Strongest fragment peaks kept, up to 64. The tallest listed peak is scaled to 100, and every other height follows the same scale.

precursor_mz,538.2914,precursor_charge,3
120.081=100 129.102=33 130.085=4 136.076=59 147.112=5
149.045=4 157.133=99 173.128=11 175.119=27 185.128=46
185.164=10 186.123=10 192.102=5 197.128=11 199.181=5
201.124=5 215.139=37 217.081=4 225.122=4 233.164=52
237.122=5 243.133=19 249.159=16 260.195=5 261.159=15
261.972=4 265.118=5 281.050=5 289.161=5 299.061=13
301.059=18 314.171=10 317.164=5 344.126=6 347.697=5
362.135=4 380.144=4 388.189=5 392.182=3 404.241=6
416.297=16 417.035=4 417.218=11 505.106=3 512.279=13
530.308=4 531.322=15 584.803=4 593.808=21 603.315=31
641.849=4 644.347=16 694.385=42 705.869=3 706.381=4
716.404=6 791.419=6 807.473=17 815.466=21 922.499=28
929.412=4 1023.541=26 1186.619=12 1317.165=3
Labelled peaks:
y1 +R: 175.119
y3 +IK: 416.297
y4 +D: 531.322
y5 +Y: 694.385
y5^2+: 347.697
y6 +I: 807.473
y6^2+: 404.241
y7 +D: 922.499
y8 +T: 1023.541
y8^2+: 512.279
y9 +Y: 1186.619
y9^2+: 593.808
b2 +AL: 185.128
b3 +E: 314.171
y9-H2O^2+: 584.803
y11-H2O^2+: 705.869
a2: 157.133
internal LE-CO: 215.139
internal TD: 217.081
internal LE-H2O: 225.122
internal YT-CO: 237.122
internal LE: 243.133
internal YT: 265.118
internal YTD-H2O: 362.135
internal YTD: 380.144
internal DIY: 392.182
imm(Y): 136.076
Candidates, best first:
#1 ALELYTDIYDIKR [0.99]
Mods: none | Chemical formula: C74H117N17O23 | Theoretical neutral mass: 1611.8508 Da | Precursor error: +1.0 ppm | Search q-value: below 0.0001 | Measured neutral mass: 1611.852 Da | Residues whose order the peaks leave open: A1-L2, I11-K12

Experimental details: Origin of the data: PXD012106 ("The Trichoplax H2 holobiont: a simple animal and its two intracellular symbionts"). The sample is from Trichoplax sp. H2. Sample conditions: material: whole animals. Peptides were produced with trypsin as the protease. Tandem mass spectra were obtained on Q Exactive by means of HCD fragmentation.